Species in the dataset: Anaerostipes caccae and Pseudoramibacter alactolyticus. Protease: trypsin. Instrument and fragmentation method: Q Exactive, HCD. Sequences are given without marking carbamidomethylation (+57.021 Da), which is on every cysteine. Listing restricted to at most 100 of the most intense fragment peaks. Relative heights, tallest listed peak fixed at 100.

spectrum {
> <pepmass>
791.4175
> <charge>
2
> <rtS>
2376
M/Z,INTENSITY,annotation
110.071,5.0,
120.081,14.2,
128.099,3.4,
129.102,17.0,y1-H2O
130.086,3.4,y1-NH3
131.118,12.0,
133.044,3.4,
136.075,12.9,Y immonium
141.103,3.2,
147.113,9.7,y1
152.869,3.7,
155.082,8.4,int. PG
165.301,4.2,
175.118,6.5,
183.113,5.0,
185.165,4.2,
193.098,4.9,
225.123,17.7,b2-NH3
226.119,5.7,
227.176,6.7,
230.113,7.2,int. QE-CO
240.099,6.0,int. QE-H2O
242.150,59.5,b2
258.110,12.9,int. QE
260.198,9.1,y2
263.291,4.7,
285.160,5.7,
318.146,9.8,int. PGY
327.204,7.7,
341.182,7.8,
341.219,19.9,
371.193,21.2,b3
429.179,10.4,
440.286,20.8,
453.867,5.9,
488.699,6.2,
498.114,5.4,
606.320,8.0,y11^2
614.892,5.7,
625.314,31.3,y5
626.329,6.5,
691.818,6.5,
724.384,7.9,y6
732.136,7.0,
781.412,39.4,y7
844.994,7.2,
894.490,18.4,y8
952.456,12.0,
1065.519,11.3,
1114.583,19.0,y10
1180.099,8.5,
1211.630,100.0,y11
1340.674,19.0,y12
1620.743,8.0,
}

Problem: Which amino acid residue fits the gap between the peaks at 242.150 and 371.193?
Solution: The distance between the peaks is 129.043, which fits the residue mass of glutamate (E), 129.043.

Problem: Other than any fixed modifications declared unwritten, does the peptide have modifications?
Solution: No, none to report.

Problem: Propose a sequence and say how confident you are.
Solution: {"IQEPGYLGVSYDLK": "99%"}

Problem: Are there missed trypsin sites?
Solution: No.

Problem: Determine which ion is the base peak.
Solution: At m/z 1211.630 the ion is y11, which denotes the last 11 residues (PGYLGVSYDLK), charge 1+.